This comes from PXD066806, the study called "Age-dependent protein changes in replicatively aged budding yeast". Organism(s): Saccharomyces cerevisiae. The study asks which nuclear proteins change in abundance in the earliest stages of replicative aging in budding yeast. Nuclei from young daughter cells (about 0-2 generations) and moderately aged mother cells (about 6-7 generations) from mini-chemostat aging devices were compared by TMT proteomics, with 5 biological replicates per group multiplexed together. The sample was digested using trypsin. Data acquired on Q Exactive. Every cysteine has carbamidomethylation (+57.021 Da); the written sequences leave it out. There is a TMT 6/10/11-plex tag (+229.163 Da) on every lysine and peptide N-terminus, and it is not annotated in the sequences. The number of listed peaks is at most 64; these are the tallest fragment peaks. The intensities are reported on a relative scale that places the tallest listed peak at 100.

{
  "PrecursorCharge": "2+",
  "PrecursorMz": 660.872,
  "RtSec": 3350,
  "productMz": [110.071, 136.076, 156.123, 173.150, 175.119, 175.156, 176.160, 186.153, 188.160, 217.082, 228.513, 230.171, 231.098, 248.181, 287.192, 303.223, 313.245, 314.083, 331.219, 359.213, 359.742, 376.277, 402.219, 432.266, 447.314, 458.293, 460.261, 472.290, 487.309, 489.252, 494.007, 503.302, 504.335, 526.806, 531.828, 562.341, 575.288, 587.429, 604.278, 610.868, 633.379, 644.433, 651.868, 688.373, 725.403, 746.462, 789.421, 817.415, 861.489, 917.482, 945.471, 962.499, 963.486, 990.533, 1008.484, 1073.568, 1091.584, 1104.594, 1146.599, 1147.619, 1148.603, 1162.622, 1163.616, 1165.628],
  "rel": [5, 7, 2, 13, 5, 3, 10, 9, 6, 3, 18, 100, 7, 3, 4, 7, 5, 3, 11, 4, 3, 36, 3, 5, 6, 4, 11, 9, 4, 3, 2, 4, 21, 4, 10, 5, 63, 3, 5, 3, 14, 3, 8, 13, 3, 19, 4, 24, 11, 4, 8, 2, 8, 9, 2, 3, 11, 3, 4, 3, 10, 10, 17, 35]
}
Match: TEDIEQK - very high, 99%
Modified residues: only the fixed ones
Calculated mass: 1319.7338 Da
Matched intensity: 57%
Protein's organism: Saccharomyces cerevisiae
Neutral mass: 1319.729 Da
Order taken from the database: none
Interpreted peaks: 376.277: y1 +K, 504.335: y2 +Q, 633.379: y3 +E, 746.462: y4 +I, 861.489: y5 +D, 990.533: y6 +E, 331.219: b1 +T, 460.261: b2 +E, 575.288: b3 +D, 688.373: b4 +I, 817.415: b5 +E, 945.471: b6 +Q, 487.309: y2-NH3, 303.223: a1, 432.266: a2, 789.421: a5, 917.482: a6, 651.868: precursor-H2O++, 230.171: tag ion